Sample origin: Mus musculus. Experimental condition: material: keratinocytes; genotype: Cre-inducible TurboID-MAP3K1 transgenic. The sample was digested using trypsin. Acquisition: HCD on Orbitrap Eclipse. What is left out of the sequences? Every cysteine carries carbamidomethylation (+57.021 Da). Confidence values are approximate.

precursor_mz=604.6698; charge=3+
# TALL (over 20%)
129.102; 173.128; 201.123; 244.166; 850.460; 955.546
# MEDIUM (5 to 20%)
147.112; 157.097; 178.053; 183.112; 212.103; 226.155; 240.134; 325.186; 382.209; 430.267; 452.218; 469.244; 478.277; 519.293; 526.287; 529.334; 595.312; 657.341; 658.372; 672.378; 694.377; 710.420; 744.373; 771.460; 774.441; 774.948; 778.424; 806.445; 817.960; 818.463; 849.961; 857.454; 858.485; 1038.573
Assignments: 129.102 [y(1)-H2O], 147.112 [y(1)], 173.128 [a(2)], 183.112 [b(2)-H2O], 201.123 [b(2)], 212.103 [int(PN)], 226.155 [y(2)-H2O], 240.134 [b(3)-H2O], 244.166 [y(2)], 325.186 [int(PNL)], 382.209 [int(GPNL)], 430.267 [y(4)], 452.218 [b(5)-NH3], 469.244 [b(5)], 478.277 [y(9)²⁺], 526.287 [int(PSLEV)], 529.334 [y(5)], 658.372 [y(6)], 672.378 [y(12)²⁺], 710.420 [b(7)], 771.460 [y(7)], 774.441 [y(15)-CH4SO²⁺], 774.948 [y(15)-CH4SO²⁺+i], 806.445 [y(15)²⁺], 817.960 [y(16)-CH4SO²⁺], 818.463 [y(16)-CH4SO²⁺+i], 849.961 [y(16)²⁺], 850.460 [y(16)²⁺+i], 857.454 [b(8)], 858.485 [y(8)], 955.546 [y(9)]
ID: LSGPNLKM[Oxidation]PSLEVSVPK
Confidence: 0.99
Explained intensity: 88%
Cleavages seen: 12 of 16
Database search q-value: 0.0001
Taxon: Mus musculus
Measured neutral mass: 1810.988 Da
Order not shown by the fragments: G3-N5, L6-K7, S14-V15